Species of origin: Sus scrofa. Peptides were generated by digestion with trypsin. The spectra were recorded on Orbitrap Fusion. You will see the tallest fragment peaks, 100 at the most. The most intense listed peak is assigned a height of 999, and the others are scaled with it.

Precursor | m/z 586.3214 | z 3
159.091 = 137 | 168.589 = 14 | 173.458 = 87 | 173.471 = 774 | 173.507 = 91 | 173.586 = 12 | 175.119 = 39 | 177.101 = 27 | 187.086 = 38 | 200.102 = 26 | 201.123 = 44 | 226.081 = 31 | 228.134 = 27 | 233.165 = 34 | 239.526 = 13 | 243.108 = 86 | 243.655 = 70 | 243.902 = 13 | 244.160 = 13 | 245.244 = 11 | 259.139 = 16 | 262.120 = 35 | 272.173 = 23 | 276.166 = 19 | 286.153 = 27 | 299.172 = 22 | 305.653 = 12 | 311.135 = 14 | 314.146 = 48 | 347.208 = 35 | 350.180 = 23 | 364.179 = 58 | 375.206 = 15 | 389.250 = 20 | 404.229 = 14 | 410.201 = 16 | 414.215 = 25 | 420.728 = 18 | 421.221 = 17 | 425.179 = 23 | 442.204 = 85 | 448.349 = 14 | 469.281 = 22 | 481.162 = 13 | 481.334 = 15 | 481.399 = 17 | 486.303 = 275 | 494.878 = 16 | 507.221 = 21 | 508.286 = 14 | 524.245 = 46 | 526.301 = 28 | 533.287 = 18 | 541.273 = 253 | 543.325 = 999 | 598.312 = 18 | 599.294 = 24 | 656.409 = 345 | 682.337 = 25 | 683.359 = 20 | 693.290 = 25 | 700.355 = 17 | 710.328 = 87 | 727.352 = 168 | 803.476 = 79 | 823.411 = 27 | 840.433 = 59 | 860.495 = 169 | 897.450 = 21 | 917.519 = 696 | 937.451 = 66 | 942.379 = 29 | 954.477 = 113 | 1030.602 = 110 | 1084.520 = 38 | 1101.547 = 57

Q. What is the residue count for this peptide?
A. Residue count: 16.

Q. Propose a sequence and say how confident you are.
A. NQAQVWIGGFLGPLTR
Reliability: 99%

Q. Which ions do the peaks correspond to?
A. 159.091 = imm. W, 175.119 = y1, 200.102 = int QA, 226.081 = b2-17, 228.134 = int QV, 243.108 = b2, 243.655 = y4^2+, 259.139 = y2-17, 262.120 = int GGF, 276.166 = y2, 286.153 = a3, 299.172 = int AQV, 314.146 = b3, 389.250 = y3, 414.215 = int QVW, 425.179 = b4-17, 442.204 = b4, 469.281 = y4-17, 486.303 = y4, 524.245 = b5-17, 526.301 = y5-17, 541.273 = b5, 543.325 = y5, 656.409 = y6, 710.328 = b6-17, 727.352 = b6, 803.476 = y7, 823.411 = b7-17, 840.433 = b7, 860.495 = y8, 897.450 = b8, 917.519 = y9, 937.451 = b9-17, 954.477 = b9, 1030.602 = y10, 1084.520 = b10-17, 1101.547 = b10

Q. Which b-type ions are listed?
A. b2, b3, b4, b5, b6, b7, b8, b9 and b10.